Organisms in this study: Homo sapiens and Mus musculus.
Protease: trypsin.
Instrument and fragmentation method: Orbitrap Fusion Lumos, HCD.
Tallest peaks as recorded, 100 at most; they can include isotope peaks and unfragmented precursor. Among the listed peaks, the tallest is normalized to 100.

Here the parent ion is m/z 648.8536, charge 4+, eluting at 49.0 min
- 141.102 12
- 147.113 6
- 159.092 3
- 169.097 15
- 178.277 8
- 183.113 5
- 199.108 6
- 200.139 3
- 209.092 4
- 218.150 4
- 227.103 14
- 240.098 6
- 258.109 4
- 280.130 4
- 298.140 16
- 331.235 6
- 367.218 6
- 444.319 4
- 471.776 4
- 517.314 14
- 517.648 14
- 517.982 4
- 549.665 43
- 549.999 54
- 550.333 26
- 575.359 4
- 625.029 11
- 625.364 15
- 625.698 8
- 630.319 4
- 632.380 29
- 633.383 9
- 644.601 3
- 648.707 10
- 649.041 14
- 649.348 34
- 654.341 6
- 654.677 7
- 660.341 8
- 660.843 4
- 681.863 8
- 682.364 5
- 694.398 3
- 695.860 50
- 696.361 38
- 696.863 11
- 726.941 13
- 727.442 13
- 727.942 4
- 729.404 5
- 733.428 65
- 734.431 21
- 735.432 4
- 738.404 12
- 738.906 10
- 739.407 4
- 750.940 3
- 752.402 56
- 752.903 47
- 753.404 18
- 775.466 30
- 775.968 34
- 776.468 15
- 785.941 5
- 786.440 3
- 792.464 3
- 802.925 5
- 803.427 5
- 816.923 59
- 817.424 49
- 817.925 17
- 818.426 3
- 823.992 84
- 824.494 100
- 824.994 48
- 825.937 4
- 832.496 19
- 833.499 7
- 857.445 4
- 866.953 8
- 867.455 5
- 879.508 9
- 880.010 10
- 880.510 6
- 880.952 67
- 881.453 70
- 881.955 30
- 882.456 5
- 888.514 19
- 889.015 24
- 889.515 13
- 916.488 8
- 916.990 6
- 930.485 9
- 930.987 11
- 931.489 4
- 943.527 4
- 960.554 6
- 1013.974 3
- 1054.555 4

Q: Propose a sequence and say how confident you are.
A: VRYLEEERPFAIEQVTGMLLAK - 99%

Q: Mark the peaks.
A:
y_1 147.113
y_2-H2O 200.139
y_2 218.150
y_3 331.235
y_7^2 367.218
y_4 444.319
y_9-H2O^2 471.776
y_5 575.359
y_6 632.380
y_6 13C 633.383
parent-NH3^4 644.601
b_16^3 654.341
b_16^3 13C 654.677
b_10^2 660.341
b_10^2 13C 660.843
b_11^2 695.860
b_11^2 13C 696.361
b_11^2 13C2 696.863
y_7 733.428
y_7 13C 734.431
y_7 13C2 735.432
b_12^2 752.402
b_12^2 13C 752.903
b_12^2 13C2 753.404
b_13^2 816.923
b_13^2 13C 817.424
b_13^2 13C2 817.925
b_13^2 13C3 818.426
y_8 832.496
y_8 13C 833.499
b_14^2 880.952
b_14^2 13C 881.453
b_14^2 13C2 881.955
b_14^2 13C3 882.456
b_15^2 930.485
b_15^2 13C 930.987
b_15^2 13C2 931.489
y_9-NH3 943.527
y_9 960.554

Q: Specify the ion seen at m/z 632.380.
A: Peak m/z 632.380 -> y_6: the last 6 residues (GMLLAK), charge 1+.